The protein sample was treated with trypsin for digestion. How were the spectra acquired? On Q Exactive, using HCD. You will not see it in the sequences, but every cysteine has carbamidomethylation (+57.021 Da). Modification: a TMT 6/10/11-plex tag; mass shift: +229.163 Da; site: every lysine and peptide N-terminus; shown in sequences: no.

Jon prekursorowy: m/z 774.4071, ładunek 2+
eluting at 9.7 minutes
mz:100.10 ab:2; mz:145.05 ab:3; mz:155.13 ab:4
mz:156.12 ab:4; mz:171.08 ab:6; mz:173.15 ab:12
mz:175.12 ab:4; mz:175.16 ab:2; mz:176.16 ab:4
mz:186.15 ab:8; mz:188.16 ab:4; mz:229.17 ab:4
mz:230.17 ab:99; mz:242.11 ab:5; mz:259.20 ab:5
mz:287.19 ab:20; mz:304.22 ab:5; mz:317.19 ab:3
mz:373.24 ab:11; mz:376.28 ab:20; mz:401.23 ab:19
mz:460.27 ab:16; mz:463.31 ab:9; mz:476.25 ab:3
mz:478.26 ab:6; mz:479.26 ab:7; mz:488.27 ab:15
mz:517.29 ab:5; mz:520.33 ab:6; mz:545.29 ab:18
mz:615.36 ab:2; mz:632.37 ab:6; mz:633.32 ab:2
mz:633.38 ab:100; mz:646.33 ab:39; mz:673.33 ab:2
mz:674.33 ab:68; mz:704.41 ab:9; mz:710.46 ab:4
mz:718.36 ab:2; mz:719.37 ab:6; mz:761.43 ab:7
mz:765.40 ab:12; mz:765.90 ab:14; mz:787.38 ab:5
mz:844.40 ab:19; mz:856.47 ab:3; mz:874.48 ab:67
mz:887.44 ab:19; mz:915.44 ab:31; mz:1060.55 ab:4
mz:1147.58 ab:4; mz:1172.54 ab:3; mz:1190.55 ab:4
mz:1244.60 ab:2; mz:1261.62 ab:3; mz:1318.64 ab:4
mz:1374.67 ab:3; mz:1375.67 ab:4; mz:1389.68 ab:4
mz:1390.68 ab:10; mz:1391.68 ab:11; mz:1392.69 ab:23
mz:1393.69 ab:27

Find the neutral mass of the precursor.
1546.800 Da; that is (m/z − 1.00728) times 2.

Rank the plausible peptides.
#1 GNSGEP(ox)GAP(ox)GSK | very likely

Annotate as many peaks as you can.
y4 at 633.38, intact tag at 230.17, b5 at 674.33, y7 at 874.48, a5 at 646.33, b8 at 915.44, y1 at 376.28, b1 at 287.19, a8 at 887.44, b7 at 844.40, b2 at 401.23, b4 at 545.29, a3 at 460.27, b3 at 488.27, precursor-NH3(2+) at 765.90, precursor-H2O(2+) at 765.40, a2 at 373.24, y2 at 463.31, y5 at 704.41, y6 at 761.43, internal-P(ox)G at 171.08, y3 at 520.33, a1 at 259.20, internal-P(ox)GA at 242.11, a4 at 517.29, b6 at 787.38, y9 at 1060.55, y10 at 1147.58, y7-H2O at 856.47, y11 at 1261.62, b11 at 1172.54, y11-NH3 at 1244.60, y4-H2O at 615.36

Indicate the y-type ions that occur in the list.
y1, y2, y3, y4, y5, y6, y7, y9, y10 and y11.